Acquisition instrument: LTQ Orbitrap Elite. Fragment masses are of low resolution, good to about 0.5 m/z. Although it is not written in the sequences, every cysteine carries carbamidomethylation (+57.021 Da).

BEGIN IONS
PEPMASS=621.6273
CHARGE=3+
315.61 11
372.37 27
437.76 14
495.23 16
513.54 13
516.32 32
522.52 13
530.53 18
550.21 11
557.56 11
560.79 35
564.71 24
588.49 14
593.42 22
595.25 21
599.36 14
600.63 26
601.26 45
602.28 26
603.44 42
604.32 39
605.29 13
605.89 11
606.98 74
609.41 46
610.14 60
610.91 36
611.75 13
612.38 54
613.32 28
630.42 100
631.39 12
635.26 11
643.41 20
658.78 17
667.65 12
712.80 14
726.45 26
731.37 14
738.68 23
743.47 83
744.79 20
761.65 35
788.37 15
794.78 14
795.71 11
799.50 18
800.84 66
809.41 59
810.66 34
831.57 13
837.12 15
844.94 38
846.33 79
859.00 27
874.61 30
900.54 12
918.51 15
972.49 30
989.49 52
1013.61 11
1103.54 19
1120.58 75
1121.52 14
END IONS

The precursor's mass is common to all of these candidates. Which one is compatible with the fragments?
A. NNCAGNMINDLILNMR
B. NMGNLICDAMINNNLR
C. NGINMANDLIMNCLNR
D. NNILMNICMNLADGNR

B; NMGNLICDAMINNNLR.

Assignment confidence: 0.99
Peak assignments:
372.37 → y6(2+)
437.76 → y7(2+)
495.23 → b9(2+)
516.32 → y4
560.79 → b10(2+)
612.38 → y5-18
613.32 → y5-18 13C
630.42 → y5
631.39 → y5 13C
643.41 → b6
667.65 → y11(2+)
726.45 → y6-17
731.37 → b13(2+)
743.47 → y6
788.37 → b14(2+)
809.41 → y14(2+)
844.94 → b15(2+)
874.61 → y7
918.51 → b8
989.49 → b9
1120.58 → b10
1121.52 → b10 13C